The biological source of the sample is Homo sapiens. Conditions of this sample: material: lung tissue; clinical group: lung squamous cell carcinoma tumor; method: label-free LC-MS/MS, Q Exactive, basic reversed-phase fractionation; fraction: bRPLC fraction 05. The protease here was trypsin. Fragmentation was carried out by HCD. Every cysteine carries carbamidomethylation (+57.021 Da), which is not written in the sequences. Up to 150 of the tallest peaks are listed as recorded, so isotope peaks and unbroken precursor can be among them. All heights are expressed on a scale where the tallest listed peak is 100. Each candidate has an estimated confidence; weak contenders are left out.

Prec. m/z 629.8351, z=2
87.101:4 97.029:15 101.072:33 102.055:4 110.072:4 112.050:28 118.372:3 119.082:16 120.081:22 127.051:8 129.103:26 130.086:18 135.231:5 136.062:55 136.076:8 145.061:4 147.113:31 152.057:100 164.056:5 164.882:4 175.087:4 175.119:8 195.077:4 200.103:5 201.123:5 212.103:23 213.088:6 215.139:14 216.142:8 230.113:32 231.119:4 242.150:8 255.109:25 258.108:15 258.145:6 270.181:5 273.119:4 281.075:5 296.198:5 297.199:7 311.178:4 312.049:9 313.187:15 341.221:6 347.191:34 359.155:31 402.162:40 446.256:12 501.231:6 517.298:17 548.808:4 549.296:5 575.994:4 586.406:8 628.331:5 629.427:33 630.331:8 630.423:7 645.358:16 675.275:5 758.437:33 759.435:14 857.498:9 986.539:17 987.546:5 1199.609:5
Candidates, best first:
1. (carb)-TQEVLQAVAEK 0.99
PTMs: carbamylation on the N-terminus
Chemical formula: C53H91N15O20
Monoisotopic mass: 1257.6565 Da
Precursor mass error: -0.7 ppm
Ions assigned:
402.162,b(3)
347.191,y(3)
101.072,immonium Q
758.437,y(7)
147.113,y(1)
129.103,y(1)-H2O
255.109,b(2)-H2O
130.086,y(1)-NH3
986.539,y(9)
517.298,y(5)
645.358,y(6)
313.187,int(LQA)
759.435,y(7) iso1
446.256,y(4)
857.498,y(8)
242.150,int(AVA)
501.231,b(4)
258.145,y(2)-H2O
987.546,y(9) iso1
549.296,y(10)-NH3++
548.808,y(10)-H2O++
102.055,immonium E
273.119,b(2)
145.061,b(1)